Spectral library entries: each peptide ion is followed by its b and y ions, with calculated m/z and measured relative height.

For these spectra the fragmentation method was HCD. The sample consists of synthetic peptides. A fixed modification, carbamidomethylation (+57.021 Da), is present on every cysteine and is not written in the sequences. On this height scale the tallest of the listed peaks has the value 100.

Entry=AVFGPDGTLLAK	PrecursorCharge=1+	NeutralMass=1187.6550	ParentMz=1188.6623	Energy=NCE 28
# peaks
(218.150,4) y2, (331.234,7) y3, (375.203,4) b4, (444.318,25) y4, (545.366,12) y5, (587.282,3) b6, (602.387,100) y6, (644.304,7) b7, (745.352,27) b8, (814.467,39) y8
(858.436,45) b9, (871.488,68) y9, (971.520,54) b10, (1018.557,79) y10, (1042.557,42) b11, (1117.625,3) y11

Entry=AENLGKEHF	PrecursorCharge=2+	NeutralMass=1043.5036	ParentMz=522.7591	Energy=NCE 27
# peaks
(166.086,10) y1, (201.087,49) b2, (303.145,15) y2, (315.130,56) b3, (365.698,4) y6^2+, (422.719,72) y7^2+, (428.214,14) b4, (432.188,12) y3, (440.220,49) b8^2+, (485.235,3) b5
(487.241,29) y8^2+, (560.283,8) y4, (613.330,2) b6, (617.304,100) y5, (730.388,32) y6, (742.373,10) b7, (844.431,61) y7, (879.432,11) b8, (973.474,2) y8

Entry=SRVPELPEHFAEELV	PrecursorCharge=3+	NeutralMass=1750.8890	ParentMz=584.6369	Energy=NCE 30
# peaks
(118.086,26) y1, (231.170,9) y2, (244.140,1) b2, (341.698,1) b6^2+, (343.209,3) b3, (523.275,19) b9^2+, (569.304,8) b5, (596.809,19) b10^2+, (632.328,19) b11^2+, (682.388,11) b6
(696.849,40) b12^2+, (761.370,100) b13^2+, (817.912,13) b14^2+, (908.484,5) b8, (1045.542,4) b9

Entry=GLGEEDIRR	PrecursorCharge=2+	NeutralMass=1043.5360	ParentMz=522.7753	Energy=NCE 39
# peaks
(171.113,56) b2, (175.119,100) y1, (228.134,22) b3, (280.169,18) y4^2+, (331.220,4) y2, (344.690,24) y5^2+, (409.212,4) y6^2+, (437.723,55) y7^2+, (444.304,32) y3, (494.265,23) y8^2+
(559.331,5) y4, (688.374,4) y5, (870.432,13) b8, (874.438,19) y7